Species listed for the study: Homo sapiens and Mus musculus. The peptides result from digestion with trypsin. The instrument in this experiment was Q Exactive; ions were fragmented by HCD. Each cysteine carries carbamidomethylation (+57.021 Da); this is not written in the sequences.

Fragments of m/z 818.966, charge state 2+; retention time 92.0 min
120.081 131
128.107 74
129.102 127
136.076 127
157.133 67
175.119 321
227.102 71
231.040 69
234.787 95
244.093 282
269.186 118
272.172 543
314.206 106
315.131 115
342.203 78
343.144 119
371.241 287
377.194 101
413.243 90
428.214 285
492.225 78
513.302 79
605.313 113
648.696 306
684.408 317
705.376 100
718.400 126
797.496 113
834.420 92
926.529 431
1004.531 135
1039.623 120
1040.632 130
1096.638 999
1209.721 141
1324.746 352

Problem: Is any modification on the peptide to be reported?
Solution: The answer is no.

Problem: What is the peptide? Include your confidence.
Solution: IAQDLGLELAELVPR, probability 99%

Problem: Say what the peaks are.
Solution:
157.13 a2
175.12 y1
244.09 int QD
272.17 y2
315.13 int AQD
342.20 int ELV
371.24 y3
413.24 int LGLE
428.21 b4
684.41 y6
718.40 y13-NH3^2
797.50 y7
926.53 y8
1039.62 y9
1040.63 y9+i
1096.64 y10
1209.72 y11
1324.75 y12

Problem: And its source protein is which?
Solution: Protocadherin alpha-12 (PCDHA12, Q9UN75, Homo sapiens), residues 48 to 62 (other genes whose proteins hold it: 10).

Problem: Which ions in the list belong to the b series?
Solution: b4.

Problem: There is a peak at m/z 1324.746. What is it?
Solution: m/z 1324.746 is labelled y12, which refers to the last 12 residues (DLGLELAELVPR), charge 1+.

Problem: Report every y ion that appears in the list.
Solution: y1, y2, y3, y6, y7, y8, y9, y10, y11 and y12.